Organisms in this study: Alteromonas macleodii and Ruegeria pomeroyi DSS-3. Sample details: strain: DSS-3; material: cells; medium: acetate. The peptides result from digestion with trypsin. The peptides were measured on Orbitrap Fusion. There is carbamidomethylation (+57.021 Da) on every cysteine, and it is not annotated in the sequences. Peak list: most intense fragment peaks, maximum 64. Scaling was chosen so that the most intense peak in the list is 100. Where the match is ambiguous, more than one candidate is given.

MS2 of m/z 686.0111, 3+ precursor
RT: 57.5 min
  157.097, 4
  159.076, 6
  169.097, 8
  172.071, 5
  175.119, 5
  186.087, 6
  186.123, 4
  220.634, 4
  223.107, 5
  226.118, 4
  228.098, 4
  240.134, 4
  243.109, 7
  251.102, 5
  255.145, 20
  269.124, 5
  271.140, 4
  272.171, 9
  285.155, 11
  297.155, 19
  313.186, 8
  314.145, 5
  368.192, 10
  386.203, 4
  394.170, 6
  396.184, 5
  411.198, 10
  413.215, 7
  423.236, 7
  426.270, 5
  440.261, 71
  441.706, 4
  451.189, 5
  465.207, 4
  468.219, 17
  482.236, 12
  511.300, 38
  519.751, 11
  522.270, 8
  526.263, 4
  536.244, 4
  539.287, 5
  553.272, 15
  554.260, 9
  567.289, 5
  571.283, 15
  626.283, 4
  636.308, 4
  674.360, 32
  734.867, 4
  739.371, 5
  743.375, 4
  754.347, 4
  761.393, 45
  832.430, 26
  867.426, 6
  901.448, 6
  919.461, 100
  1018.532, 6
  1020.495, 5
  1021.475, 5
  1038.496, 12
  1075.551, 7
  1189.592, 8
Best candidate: VGQGASAPAQNGVSASYAPAPR (confident)
Modified residues: none
Elemental formula: C87H138N28O30
Calculated mass: 2055.0134 Da
Share of listed intensity explained: 86%
Backbone bonds with an ion: 16 of 21
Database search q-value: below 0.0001
From protein: DNA polymerase III subunit gamma/tau (dnaX, Q5LML3)
Protein positions: 400-421
Taxon: Ruegeria pomeroyi
Order not fixed by the main ion series: V1-G2, G4-A5, S6-A7, P8-A9, P19-A20
Fragment annotation:
919.461  y9
440.261  y4
761.393  y7
511.300  y5
674.360  y6
832.430  y8
255.145  y2-NH3
297.155  PAQ internal
468.219  PAQNG internal
553.272  b7-H2O
571.283  b7
482.236  b6-H2O
1038.496  b12
285.155  b3
411.198  PAQN internal
368.192  APAQ internal
272.171  y2
554.260  b7-NH3
169.097  AP internal
1189.592  y12
1075.551  y11
423.236  y4-NH3
243.109  QN internal
413.215  b5
159.076  AS internal
901.448  y9-H2O
867.426  b10
1018.532  y10
186.087  GQ internal
1021.475  b12-NH3
567.289  PAQNGV internal
175.119  y1
396.184  b5-NH3
223.107  SY-CO internal
314.145  AQN internal
172.071  NG internal
739.371  b9
251.102  SY internal
220.634  y4++
743.375  y15++
734.867  y15-NH3++
271.140  NGV internal
157.097  b2
240.134  APA internal